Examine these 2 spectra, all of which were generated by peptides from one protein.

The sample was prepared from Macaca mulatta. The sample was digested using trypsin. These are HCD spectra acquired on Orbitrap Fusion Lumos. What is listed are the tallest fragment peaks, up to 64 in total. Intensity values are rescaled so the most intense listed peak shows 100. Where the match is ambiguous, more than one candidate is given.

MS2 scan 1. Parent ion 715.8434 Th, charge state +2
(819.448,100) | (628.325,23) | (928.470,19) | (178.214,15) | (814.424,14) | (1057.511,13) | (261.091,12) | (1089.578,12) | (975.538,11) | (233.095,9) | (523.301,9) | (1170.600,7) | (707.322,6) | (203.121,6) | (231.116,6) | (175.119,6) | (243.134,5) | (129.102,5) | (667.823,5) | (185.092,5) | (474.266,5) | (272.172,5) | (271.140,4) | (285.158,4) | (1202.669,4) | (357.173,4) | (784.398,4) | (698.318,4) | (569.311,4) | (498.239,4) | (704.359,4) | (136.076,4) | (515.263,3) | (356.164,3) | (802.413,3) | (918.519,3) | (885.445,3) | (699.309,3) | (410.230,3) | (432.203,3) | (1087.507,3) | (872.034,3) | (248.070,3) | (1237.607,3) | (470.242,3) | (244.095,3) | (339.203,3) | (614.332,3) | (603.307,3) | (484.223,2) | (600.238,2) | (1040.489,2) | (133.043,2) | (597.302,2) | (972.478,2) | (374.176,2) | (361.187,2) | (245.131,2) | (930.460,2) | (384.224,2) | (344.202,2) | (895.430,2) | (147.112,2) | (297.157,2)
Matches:
1. EMLENVSPVC(cam)PR - 99%
Fragment matches: 628.325 [y5]; 928.470 [y8]; 814.424 [y7]; 1057.511 [y9]; 261.091 [b2]; 233.095 [a2]; 1170.600 [y10]; 175.119 [y1]; 272.172 [y2]; 698.318 [b6-18]; 356.164 [b3-18]; 699.309 [b6-17]; 432.203 [y3]; 600.238 [b5-17]; 1040.489 [y9-17]; 133.043 [imm(C(cam))]; 374.176 [b3]

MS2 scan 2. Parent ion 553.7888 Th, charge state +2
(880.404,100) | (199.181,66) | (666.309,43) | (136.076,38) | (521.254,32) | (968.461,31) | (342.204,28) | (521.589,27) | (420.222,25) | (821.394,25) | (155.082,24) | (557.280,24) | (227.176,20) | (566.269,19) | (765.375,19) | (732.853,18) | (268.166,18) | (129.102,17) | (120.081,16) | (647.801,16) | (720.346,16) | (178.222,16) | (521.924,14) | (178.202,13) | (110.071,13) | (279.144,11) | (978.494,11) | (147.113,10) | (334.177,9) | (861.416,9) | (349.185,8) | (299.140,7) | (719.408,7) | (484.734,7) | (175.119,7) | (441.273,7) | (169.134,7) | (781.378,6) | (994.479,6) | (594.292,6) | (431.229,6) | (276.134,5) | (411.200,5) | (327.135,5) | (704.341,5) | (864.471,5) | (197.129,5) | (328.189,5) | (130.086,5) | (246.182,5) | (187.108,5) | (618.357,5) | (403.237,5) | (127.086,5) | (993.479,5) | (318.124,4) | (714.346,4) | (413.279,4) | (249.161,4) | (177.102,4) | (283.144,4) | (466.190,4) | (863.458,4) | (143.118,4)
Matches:
1. LIDVISMC(cam)R - 99%
Fragment matches: 880.404 [y7]; 199.181 [a2]; 666.309 [y5]; 342.204 [b3]; 227.176 [b2]; 765.375 [y6]; 175.119 [y1]; 441.273 [b4]; 994.479 [y8 13C]; 328.189 [int. IDV]; 993.479 [y8]; 318.124 [y2-17]; 413.279 [a4]; 466.190 [y3]
Probable second peptide in the scan: VPGLYYFTYHASSR, 3+, precursor 554.28. Ions: 197.129 [b2]; 349.185 [y3]; 420.222 [y4]; 557.280 [y5]; 720.346 [y6]; 821.394 [y7]; 968.461 [y8]

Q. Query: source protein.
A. Apolipoprotein B-100 (APOB, F7CEU1).